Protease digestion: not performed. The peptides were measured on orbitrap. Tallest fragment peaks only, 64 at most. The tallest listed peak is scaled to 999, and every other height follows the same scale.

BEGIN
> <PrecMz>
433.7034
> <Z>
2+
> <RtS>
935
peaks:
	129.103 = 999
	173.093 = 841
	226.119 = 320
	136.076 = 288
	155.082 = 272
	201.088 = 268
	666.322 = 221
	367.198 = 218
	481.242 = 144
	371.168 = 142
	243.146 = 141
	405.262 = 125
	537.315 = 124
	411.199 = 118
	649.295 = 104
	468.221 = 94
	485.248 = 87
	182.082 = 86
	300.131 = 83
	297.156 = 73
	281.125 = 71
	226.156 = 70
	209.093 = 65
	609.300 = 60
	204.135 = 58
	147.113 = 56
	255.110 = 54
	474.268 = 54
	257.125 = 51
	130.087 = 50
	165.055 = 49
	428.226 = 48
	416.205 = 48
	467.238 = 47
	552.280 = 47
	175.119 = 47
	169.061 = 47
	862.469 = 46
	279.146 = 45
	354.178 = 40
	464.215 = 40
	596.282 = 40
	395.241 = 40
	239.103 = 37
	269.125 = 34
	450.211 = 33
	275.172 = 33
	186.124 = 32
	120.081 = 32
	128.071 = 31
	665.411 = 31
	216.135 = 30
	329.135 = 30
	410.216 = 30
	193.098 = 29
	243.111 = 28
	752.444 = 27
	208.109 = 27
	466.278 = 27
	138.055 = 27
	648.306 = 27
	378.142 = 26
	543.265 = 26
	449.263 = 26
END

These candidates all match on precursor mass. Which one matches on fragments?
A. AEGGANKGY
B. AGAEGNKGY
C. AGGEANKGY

(A)

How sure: 99%
Annotated peaks: [(173.093, "a2"), (136.076, "Imm-Y"), (201.088, "b2"), (666.322, "y7"), (367.198, "y3"), (481.242, "y4"), (649.295, "y7-NH3"), (182.082, "y1"), (300.131, "int GGAN"), (609.300, "y6"), (552.280, "y5"), (464.215, "y4-NH3"), (239.103, "y2"), (243.111, "int GAN")]